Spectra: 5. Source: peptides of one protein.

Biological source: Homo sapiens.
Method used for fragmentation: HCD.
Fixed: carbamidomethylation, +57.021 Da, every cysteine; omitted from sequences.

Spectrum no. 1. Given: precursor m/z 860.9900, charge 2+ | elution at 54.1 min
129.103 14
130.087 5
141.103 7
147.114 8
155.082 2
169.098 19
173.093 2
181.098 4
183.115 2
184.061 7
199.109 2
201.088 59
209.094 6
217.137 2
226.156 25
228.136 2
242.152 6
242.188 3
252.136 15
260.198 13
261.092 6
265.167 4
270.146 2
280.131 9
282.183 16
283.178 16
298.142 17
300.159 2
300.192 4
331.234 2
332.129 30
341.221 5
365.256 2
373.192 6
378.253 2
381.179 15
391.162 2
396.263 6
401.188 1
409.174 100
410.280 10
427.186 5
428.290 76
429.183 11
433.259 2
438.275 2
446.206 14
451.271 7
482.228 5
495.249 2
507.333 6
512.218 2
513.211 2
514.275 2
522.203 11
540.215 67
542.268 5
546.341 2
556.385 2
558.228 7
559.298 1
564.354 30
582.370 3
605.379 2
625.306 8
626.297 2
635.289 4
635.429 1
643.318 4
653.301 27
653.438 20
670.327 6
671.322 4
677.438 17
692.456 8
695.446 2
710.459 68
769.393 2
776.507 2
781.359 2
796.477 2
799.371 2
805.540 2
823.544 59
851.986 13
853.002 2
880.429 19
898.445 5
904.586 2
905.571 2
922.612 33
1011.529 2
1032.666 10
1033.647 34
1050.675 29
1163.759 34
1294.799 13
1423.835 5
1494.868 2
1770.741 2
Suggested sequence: EPAEMIQVLGPKPALK (near certain, 99%)
Explained peaks:
y1-H2O: 129.103
y1-NH3: 130.087
int. PA-CO: 141.103
y1: 147.114
int. GP: 155.082
int. PA: 169.098
int. AE-CO: 173.093
a2: 199.109
int. AE: 201.088
b2-H2O: 209.094
int. PK: 226.156
int. QV: 228.136
int. IQ: 242.152
y2-H2O: 242.188
y2: 260.198
int. EM: 261.092
a3: 270.146
b3-H2O: 280.131
int. PAL: 282.183
int. GPK: 283.178
b3: 298.142
y3: 331.234
int. AEM: 332.129
int. IQV: 341.221
int. MIQ: 373.192
int. LGPK: 396.263
b4-H2O: 409.174
y4-H2O: 410.280
b4: 427.186
y4: 428.290
int. PAEM: 429.183
int. PKPAL: 507.333
b5-H2O: 540.215
int. PAEMI: 542.268
y5: 556.385
b5: 558.228
b6-H2O: 653.301
y6: 653.438
int. PAEMIQ: 670.327
y7: 710.459
b7-H2O: 781.359
y15²⁺: 796.477
b7: 799.371
y8: 823.544
parent-H2O²⁺: 851.986
b8-H2O: 880.429
b8: 898.445
y9: 922.612
b9: 1011.529
y10-NH3: 1033.647
y10: 1050.675
y11: 1163.759
y12: 1294.799
y13: 1423.835
y14: 1494.868

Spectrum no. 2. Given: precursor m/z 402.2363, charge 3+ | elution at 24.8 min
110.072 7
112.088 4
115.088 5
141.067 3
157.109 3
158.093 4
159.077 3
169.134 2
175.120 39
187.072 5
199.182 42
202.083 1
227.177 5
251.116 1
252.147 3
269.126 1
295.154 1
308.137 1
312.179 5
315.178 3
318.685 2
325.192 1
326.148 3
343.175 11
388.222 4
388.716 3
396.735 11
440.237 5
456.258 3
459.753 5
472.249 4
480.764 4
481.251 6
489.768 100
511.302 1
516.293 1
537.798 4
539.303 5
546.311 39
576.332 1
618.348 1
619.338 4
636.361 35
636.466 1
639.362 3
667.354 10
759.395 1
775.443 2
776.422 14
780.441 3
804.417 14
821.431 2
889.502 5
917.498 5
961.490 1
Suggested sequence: LLGERPVQHR (near certain, 99%)
Explained peaks:
imm H: 110.072
imm R-NH3: 112.088
y1-H2O: 157.109
y1-NH3: 158.093
int. GE-CO: 159.077
y1: 175.120
int. GE: 187.072
a2: 199.182
b2: 227.177
y2-NH3: 295.154
y2: 312.179
y5²⁺: 318.685
b6-NH3²⁺: 325.192
int. GER: 343.175
y6-NH3²⁺: 388.222
y6²⁺: 396.735
y3: 440.237
int. LGER: 456.258
y8-H2O²⁺: 480.764
y8-NH3²⁺: 481.251
y8²⁺: 489.768
y9-NH3²⁺: 537.798
y4: 539.303
y9²⁺: 546.311
y5-NH3: 619.338
y5: 636.361
y6-NH3: 775.443

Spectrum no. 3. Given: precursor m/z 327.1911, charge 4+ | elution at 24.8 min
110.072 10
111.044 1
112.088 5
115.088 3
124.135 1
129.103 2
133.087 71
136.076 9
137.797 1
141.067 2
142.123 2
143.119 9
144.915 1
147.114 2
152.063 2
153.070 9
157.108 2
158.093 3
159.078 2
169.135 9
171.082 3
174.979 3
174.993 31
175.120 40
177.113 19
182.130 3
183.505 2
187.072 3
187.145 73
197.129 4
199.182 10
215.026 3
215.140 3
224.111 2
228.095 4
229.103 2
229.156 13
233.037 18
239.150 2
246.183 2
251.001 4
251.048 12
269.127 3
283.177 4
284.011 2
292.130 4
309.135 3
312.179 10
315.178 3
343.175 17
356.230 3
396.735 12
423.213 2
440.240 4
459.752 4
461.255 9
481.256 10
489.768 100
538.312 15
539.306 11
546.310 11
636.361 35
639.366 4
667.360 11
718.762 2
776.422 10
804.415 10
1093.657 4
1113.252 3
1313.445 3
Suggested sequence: TLLGERPVQHR (near certain, 99%)
Explained peaks:
imm H: 110.072
imm R-NH3: 112.088
y1-H2O: 157.108
y1-NH3: 158.093
int. GE-CO: 159.078
y1: 175.120
int. GE: 187.072
a2: 187.145
b2-H2O: 197.129
b2: 215.140
y2: 312.179
int. GER: 343.175
y6²⁺: 396.735
y3-NH3: 423.213
y3: 440.240
y7²⁺: 461.255
y8-NH3²⁺: 481.256
y8²⁺: 489.768
y4: 539.306
y9²⁺: 546.310
y5: 636.361

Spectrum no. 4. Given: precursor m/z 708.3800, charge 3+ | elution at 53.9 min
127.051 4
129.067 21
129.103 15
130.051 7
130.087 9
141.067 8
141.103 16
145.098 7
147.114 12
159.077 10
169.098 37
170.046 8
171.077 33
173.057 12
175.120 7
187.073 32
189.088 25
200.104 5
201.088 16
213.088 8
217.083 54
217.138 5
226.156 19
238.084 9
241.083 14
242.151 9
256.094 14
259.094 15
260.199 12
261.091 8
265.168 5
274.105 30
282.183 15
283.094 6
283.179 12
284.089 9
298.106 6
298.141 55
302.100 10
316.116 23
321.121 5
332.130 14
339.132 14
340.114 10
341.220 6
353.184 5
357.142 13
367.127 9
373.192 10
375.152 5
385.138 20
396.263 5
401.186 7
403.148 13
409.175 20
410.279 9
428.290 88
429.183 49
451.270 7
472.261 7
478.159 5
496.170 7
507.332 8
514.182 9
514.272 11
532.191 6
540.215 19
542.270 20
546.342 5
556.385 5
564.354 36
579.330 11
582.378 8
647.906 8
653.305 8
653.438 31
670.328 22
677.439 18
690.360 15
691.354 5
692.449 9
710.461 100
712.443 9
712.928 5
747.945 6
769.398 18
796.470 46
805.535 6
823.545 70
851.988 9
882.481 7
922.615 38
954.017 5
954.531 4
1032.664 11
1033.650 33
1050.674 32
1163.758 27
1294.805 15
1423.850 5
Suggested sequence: TDGEEPAEMIQVLGPKPALK (near certain, 99%)
Explained peaks:
y1-H2O: 129.103
y1-NH3: 130.087
int. PA-CO: 141.103
y1: 147.114
int. GE-CO: 159.077
int. PA: 169.098
int. DG: 173.057
int. GE: 187.073
a2: 189.088
int. AE: 201.088
b2: 217.083
int. PK: 226.156
int. EE-H2O: 241.083
int. IQ: 242.151
b3-H2O: 256.094
int. EE: 259.094
y2: 260.199
int. EM: 261.091
b3: 274.105
int. PAL: 282.183
int. GPK: 283.179
int. DGE-H2O: 284.089
int. GEE-H2O: 298.106
int. EPA: 298.141
int. DGE: 302.100
int. GEE: 316.116
int. AEM: 332.130
int. IQV: 341.220
int. MIQ: 373.192
a4: 375.152
b4-H2O: 385.138
int. LGPK: 396.263
b4: 403.148
y4-H2O: 410.279
y4: 428.290
int. PAEM: 429.183
int. MIQV: 472.261
int. PKPAL: 507.332
b5-H2O: 514.182
b5: 532.191
int. PAEMI: 542.270
y5: 556.385
y11²⁺: 582.378
y12²⁺: 647.906
y6: 653.438
int. PAEMIQ: 670.328
y7: 710.461
y14²⁺: 747.945
y15²⁺: 796.470
y8: 823.545
y16-H2O²⁺: 851.988
y9: 922.615
y18²⁺: 954.017
y10-NH3: 1033.650
y10: 1050.674
y11: 1163.758
y12: 1294.805
y13: 1423.850

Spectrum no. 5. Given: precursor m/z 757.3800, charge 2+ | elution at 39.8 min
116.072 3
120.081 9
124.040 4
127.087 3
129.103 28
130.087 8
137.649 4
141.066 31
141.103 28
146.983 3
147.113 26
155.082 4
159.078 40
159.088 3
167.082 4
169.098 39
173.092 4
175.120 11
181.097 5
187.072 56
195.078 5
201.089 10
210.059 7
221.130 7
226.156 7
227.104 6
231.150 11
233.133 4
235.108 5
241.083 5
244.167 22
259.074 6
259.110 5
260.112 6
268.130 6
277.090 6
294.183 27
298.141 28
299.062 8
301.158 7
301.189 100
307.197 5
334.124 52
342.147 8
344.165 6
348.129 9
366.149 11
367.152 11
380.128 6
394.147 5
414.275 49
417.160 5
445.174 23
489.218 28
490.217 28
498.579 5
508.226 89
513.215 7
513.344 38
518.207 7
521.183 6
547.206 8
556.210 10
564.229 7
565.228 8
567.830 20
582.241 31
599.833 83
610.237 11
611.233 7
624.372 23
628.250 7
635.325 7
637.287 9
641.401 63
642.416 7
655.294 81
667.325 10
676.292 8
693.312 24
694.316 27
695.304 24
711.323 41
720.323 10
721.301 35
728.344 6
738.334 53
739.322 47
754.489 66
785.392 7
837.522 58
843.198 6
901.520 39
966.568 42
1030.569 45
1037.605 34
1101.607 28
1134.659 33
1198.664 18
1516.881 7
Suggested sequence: GEEPAEM(ox)IQVLGPK (very likely, 90%)
Explained peaks:
y1-H2O: 129.103
y1-NH3: 130.087
y1: 147.113
a2: 159.078
b2: 187.072
y2-H2O: 226.156
y2: 244.167
int. EPA: 298.141
y3: 301.189
y4: 414.275
y5: 513.344
y11-CH4SO²⁺: 567.830
y11²⁺: 599.833
y6-NH3: 624.372
y6: 641.401
y7: 754.489
y8-CH4SO: 837.522
y8: 901.520
y9-CH4SO: 966.568
y9: 1030.569
y10-CH4SO: 1037.605
y10: 1101.607
y11-CH4SO: 1134.659
y11: 1198.664

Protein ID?
Macrophage-capping protein (CAPG, P40121).

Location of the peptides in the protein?
TLLGERPVQHR (86-96), LLGERPVQHR (87-96), TDGEEPAEMIQVLGPKPALK (212-231), GEEPAEMIQVLGPK (214-227), EPAEMIQVLGPKPALK (216-231).

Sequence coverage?
In residues: 31 of 348, or 9%.